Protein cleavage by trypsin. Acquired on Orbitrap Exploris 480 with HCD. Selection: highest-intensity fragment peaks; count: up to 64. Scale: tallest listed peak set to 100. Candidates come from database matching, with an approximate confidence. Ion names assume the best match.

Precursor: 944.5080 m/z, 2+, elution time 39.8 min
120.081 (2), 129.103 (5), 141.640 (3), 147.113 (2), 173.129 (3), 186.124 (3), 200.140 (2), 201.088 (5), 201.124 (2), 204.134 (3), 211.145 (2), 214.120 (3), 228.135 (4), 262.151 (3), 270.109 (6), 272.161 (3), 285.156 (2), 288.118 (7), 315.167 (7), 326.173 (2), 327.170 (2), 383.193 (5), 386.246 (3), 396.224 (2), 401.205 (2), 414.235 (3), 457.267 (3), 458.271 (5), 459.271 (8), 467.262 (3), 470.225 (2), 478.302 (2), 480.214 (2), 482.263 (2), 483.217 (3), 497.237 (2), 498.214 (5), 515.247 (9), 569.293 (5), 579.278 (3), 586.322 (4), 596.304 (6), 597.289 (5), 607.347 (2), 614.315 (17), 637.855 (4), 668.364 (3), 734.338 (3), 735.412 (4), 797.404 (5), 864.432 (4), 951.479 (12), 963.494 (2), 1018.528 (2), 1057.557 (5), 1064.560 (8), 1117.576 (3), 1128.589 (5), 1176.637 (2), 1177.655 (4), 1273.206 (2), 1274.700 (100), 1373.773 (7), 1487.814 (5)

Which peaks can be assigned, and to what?
1274.700: y(11)+ | 614.315: b(6)+ | 951.479: y(8)+ | 515.247: b(5)+ | 1064.560: y(9)+ | 1373.773: y(12)+ | 315.167: internal SLN | 288.118: b(3)+ | 596.304: b(6)-H2O+ | 270.109: b(3)-H2O+ | 129.103: y(1)-H2O+ | 597.289: b(6)-NH3+ | 383.193: b(4)-H2O+ | 201.088: b(2)+ | 1487.814: y(13)+ | 1177.655: y(10)+ | 637.855: y(11)++ | 228.135: internal LN | 586.322: a(6)+ | 214.120: internal NV | 414.235: internal SLNV | 668.364: internal PIISEQ | 186.124: internal NV-CO | 201.124: y(2)-NH3+ | 607.347: y(5)+ | 497.237: b(5)-H2O+ | 120.081: immonium F | 401.205: b(4)+ | 211.145: internal PI | 147.113: y(1)+ | 200.140: y(2)-H2O+ | 478.302: y(4)+

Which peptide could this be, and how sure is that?
1. AESLNVPIISEQEFLAK | 99%

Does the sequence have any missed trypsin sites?
None.

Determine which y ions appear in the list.
y1, y4, y5, y8, y9, y10, y11, y12 and y13.

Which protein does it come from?
DNA ligase (ligA, F0RF96, Cellulophaga lytica), residues 646 to 662.

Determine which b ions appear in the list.
b2, b3, b4, b5 and b6.